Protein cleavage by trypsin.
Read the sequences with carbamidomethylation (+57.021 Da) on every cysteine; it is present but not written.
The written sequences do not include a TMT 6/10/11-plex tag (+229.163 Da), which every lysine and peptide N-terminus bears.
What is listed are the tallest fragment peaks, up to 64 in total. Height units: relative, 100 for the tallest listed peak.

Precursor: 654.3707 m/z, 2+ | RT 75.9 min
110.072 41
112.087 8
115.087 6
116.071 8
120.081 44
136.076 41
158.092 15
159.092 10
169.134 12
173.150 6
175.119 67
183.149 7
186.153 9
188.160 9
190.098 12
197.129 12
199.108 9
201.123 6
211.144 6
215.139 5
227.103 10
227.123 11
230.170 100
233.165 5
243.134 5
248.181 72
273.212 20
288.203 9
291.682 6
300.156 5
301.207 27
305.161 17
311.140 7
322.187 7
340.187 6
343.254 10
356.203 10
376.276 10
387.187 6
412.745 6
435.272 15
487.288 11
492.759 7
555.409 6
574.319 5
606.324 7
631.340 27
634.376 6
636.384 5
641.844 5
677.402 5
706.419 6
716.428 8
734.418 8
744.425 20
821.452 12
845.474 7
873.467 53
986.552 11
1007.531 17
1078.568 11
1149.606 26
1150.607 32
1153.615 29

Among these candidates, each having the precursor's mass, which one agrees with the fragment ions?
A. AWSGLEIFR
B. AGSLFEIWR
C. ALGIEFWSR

A.

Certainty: 0.99
Assignments:
imm R-NH3: 112.087
imm F: 120.081
y1-NH3: 158.092
imm W: 159.092
y1: 175.119
whole tag: 230.170
a1: 273.212
internal GLE: 300.156
b1: 301.207
y2-NH3: 305.161
y2: 322.187
internal SGLE: 387.187
y3: 435.272
b2: 487.288
b3: 574.319
b4: 631.340
y5: 677.402
a5: 716.428
y6: 734.418
b5: 744.425
y7: 821.452
a6: 845.474
b6: 873.467
b7: 986.552
y8: 1007.531